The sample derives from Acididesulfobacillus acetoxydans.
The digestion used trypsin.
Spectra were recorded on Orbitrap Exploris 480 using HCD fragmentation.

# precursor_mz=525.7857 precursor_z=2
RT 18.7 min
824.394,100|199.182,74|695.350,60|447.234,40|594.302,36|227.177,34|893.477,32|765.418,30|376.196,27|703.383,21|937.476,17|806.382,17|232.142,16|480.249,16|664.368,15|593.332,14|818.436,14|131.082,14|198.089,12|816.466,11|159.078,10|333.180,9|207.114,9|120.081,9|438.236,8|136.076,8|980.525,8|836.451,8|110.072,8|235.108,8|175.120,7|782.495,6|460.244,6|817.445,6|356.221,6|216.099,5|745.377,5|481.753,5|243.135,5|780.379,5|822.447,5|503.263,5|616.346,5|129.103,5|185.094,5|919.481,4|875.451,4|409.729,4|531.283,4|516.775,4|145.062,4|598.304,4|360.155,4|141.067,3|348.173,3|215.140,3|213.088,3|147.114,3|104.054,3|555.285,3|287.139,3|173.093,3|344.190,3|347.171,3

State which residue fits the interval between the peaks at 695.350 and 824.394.
A difference of 129.044 is observed; it matches glutamate (E), residue mass 129.043.

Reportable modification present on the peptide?
The answer is no.

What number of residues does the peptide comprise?
Residues: 10.

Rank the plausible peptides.
LLETFAGSGR, probability 99%

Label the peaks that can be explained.
120.08: imm(F)
145.06: internal GS
175.12: y1
199.18: a2
215.14: internal LE-CO
227.18: b2
232.14: y2
243.14: internal LE
356.22: b3
376.20: y4
447.23: y5
516.78: p-H2O++
594.30: y6
695.35: y7
806.38: y8-H2O
824.39: y8
937.48: y9
Apparently also in the isolation window: ASGATALFGEK/2 at m/z 526.28, with y1 147.11, b2 159.08, b3 216.10, b4 287.14, y3 333.18, y4 480.25, y5 593.33, y6 664.37, y7 765.42, y8 836.45, y9 893.48